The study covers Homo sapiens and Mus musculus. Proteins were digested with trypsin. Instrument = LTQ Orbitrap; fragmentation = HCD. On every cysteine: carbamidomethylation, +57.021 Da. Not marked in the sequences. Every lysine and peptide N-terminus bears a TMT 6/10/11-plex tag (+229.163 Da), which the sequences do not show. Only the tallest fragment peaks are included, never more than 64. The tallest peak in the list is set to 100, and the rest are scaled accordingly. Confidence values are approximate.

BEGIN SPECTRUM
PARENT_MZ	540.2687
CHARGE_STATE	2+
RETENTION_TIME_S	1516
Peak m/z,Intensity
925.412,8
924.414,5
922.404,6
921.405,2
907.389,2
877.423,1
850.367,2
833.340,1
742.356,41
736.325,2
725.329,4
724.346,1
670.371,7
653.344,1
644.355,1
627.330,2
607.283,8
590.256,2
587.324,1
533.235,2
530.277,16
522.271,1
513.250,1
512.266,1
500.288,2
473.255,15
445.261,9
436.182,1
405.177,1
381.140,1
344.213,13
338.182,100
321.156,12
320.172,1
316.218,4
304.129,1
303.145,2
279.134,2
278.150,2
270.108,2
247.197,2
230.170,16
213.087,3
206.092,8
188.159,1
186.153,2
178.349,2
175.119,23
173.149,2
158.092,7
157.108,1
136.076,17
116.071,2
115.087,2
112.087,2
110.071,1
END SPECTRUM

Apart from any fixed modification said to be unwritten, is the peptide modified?
No reportable modification.

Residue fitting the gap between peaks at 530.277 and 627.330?
The spacing comes out at 97.053. That corresponds to proline (P), residue mass 97.053.

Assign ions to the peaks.
338.182 [y2], 742.356 [b5], 175.119 [y1], 136.076 [imm(Y)], 530.277 [b3], 230.170 [whole tag], 473.255 [b2], 344.213 [b1], 321.156 [y2-NH3], 445.261 [a2], 607.283 [y5], 158.092 [y1-NH3], 725.329 [b5-NH3], 316.218 [a1], 213.087 [PD internal], 627.330 [b4], 270.108 [GPD internal], 533.235 [y4-NH3], 590.256 [y5-NH3], 112.087 [imm(R-NH3)], 736.325 [y6], 436.182 [y3-NH3], 320.172 [y2-H2O], 512.266 [b3-H2O], 157.108 [y1-H2O], 513.250 [b3-NH3], 724.346 [b5-H2O]

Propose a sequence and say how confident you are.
{"NEGPDYR": 0.99}